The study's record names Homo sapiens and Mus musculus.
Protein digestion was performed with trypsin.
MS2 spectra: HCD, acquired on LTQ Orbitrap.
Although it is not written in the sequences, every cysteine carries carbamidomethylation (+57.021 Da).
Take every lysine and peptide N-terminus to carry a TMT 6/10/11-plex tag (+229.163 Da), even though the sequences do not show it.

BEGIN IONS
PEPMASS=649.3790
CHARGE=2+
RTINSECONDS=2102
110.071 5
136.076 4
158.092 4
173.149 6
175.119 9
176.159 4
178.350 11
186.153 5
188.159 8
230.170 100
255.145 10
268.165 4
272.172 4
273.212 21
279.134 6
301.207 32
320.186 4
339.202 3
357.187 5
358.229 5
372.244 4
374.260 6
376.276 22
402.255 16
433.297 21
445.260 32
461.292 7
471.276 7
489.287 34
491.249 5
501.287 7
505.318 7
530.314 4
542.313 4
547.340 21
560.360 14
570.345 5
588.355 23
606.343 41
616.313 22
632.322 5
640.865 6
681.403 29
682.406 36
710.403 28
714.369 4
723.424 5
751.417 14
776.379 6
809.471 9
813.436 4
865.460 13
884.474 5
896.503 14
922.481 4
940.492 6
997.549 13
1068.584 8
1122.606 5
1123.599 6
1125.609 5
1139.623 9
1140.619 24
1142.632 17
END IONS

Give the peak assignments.
376.276 y1
433.297 y2
547.340 y3
710.403 y4
809.471 y5
896.503 y6
997.549 y7
301.207 b1
402.255 b2
489.287 b3
588.355 b4
751.417 b5
865.460 b6
922.481 b7
530.314 y3-17
471.276 b3-18
570.345 b4-18
273.212 a1
374.260 a2
461.292 a3
560.360 a4
723.424 a5
640.865 precursor-17(2+)
136.076 imm Y
230.170 tag ion

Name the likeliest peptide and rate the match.
ATSVYNGK
ID confidence: confident, 99%

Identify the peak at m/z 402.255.
The m/z 402.255 peak is b2, meaning the first 2 residues (AT), charge 1+.

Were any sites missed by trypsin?
Count: 0.